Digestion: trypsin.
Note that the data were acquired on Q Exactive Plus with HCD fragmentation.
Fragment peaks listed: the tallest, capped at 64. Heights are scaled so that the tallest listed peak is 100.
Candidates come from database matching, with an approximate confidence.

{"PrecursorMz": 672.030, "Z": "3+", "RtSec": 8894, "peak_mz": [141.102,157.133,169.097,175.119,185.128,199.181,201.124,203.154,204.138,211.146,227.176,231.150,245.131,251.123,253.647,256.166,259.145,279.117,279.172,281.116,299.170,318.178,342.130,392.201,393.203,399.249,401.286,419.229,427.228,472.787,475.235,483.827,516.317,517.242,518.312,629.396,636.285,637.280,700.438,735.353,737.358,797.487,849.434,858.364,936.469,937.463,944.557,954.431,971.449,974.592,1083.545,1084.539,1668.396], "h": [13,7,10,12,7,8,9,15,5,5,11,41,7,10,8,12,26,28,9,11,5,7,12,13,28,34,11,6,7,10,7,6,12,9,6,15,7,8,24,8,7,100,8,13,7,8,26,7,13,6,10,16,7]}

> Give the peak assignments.
175.119 is y1 +R; 401.286 is y3 +IL; 516.317 is y4 +D; 629.396 is y5 +L; 700.438 is y6 +A; 797.487 is y7 +P; 399.249 is y7(2+); 944.557 is y8 +F; 472.787 is y8(2+); 185.128 is b2 +AI; 299.170 is b3 +N; 517.242 is b4 +W(+31.99); 858.364 is b7 +PED; 971.449 is b8 +I; 954.431 is b8-17; 157.133 is a2; 141.102 is int PA-28; 169.097 is int PA; 199.181 is int IL-28; 227.176 is int IL; 245.131 is int FP; 342.130 is int PED

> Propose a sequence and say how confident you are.
AINW(+31.99)PEDIVFPALDILR
Estimated probability: 0.90

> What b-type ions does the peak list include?
b2, b3, b4, b7 and b8.

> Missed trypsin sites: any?
No missed cleavages.